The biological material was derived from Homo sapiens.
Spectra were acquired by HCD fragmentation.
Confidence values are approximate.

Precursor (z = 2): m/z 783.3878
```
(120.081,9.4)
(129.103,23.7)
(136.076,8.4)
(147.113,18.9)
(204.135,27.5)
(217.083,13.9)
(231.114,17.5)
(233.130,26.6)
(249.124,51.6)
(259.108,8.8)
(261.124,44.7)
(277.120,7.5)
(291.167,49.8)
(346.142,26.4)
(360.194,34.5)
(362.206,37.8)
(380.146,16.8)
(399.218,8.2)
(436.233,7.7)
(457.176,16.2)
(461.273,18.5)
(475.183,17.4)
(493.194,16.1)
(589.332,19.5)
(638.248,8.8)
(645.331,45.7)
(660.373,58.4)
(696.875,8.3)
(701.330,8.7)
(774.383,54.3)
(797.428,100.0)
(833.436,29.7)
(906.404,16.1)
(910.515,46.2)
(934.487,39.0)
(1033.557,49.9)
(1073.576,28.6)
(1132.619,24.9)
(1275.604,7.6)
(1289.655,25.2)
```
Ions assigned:
120.081  immonium F
129.103  y1-H2O
136.076  immonium Y
147.113  y1
204.135  y2
217.083  internal SE
249.124  a2
259.108  b2-H2O
277.120  b2
291.167  y3
346.142  b3-H2O
362.206  y4
380.146  internal SEY
399.218  y8++
436.233  internal HAQV
461.273  y5
475.183  b4-H2O
493.194  b4
589.332  y6
638.248  b5-H2O
645.331  y12++
660.373  y7
701.330  b13-H2O++
774.383  prec-H2O++
797.428  y8
906.404  b7
910.515  y9
1073.576  y10
1275.604  b11
1289.655  y12
Matches: {"EFSEYIHAQVASGK": "very high, 99%"}
Modified residues: none; Molecular formula: C70H104N18O23; Error: +5.7 ppm; Intensity explained: 73%; Bond coverage: 11 of 13; Residues the ladder does not order: E1-F2, S3-E4